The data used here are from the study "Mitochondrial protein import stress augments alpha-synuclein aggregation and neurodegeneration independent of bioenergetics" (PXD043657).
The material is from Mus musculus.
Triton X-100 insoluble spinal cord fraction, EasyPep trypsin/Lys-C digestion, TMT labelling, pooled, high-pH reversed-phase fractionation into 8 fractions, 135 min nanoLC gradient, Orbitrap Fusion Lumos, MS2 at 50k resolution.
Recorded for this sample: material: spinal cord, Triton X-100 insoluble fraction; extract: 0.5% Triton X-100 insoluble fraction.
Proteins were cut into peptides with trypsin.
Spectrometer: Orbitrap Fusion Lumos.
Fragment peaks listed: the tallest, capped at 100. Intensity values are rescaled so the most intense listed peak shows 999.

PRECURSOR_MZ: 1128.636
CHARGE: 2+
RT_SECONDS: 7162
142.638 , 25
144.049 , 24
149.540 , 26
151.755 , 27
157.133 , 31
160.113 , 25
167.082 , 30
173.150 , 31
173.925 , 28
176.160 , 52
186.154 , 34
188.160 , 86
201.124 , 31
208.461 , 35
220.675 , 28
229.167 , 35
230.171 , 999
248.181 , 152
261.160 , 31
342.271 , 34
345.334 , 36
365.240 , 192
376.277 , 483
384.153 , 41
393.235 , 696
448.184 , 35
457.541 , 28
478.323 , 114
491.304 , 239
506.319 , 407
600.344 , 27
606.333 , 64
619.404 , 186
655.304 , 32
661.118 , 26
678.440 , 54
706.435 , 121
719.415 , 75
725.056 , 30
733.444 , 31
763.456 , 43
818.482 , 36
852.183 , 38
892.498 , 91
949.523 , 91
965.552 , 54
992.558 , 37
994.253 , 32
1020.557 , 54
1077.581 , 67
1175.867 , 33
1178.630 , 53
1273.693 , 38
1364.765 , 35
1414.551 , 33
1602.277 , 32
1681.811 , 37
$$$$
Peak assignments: [(376.28, "y1 +K(+229.16)"), (491.30, "y2 +D"), (606.33, "y3 +D"), (719.42, "y4 +I"), (818.48, "y5 +V"), (965.55, "y6 +F"), (1364.77, "y11"), (393.24, "b1 +(+229.16)-Y"), (506.32, "b2 +I"), (619.40, "b3 +L"), (706.44, "b4 +S"), (763.46, "b5 +G"), (892.50, "b6 +E"), (949.52, "b7 +G"), (1020.56, "b8 +A"), (1077.58, "b9 +G"), (1178.63, "b10 +T"), (1273.69, "b11-H2O"), (365.24, "a1"), (478.32, "a2"), (678.44, "a4"), (992.56, "a8"), (201.12, "int. LS"), (261.16, "int. IF"), (230.17, "tag ion")]
ID: (+229.16)-YILSGEGAGTIFVIDDK(+229.16)
Posterior probability: 99%
Other candidates: none found
Modified residues: a TMT 6/10/11-plex tag on the N-terminus and a TMT 6/10/11-plex tag on K17 | Formula: C98[13C]8H168N20[15N]2O31 | Calculated mass: 2255.2455 Da | Share of listed intensity explained: 78% | Bonds covered: 16 of 16 | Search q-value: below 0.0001 | Observed mass: 2255.257 Da | Residues whose order the peaks leave open: none